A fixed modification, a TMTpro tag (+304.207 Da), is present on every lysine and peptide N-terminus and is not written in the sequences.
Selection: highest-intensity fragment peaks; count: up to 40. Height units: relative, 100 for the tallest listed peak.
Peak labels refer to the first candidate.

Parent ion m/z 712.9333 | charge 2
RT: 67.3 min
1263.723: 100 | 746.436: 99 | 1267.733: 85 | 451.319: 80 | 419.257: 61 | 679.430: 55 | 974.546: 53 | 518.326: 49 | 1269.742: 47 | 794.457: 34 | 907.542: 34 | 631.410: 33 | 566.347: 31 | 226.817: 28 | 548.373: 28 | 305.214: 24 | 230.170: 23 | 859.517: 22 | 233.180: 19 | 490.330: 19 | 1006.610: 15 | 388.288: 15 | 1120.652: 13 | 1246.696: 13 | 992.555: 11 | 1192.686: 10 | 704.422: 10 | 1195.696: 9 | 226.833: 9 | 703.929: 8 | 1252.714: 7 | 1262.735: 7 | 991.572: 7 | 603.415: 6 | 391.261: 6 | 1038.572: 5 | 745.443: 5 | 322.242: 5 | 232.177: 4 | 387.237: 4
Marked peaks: 451.319 is y1+ +K | 566.347 is y2+ +D | 679.430 is y3+ +L | 794.457 is y4+ +D | 907.542 is y5+ +L | 1006.610 is y6+ +V | 419.257 is b1+ +N | 518.326 is b2+ +V | 631.410 is b3+ +L | 746.436 is b4+ +D | 859.517 is b5+ +L | 974.546 is b6+ +D | 391.261 is a1+ | 490.330 is a2+ | 603.415 is a3+ | 703.929 is parent-H2O++ | 704.422 is parent-NH3++ | 305.214 is tag ion
Candidates, best first:
1. NVLDLDK - 99%
Modifications: only the fixed ones | Elemental formula: C51[13C]14H111N11[15N]4O19 | Theoretical neutral mass: 1423.8532 Da | Backbone bonds with an ion: 6 of 6 | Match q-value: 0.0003 | Organism: Bdellovibrio bacteriovorus | Measured neutral mass: 1423.852 Da | Order taken from the database: none

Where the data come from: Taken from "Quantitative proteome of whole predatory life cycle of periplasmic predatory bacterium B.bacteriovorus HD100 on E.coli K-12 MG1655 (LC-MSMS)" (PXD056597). The sample is from Bdellovibrio bacteriovorus HD100. The sample: strain: HD100 and K-12 MG1655; material: cell pellet; genotype: wild type; medium: Ca/HEPES buffer. Digestion protease: trypsin. Analysis was carried out on Orbitrap Fusion Lumos.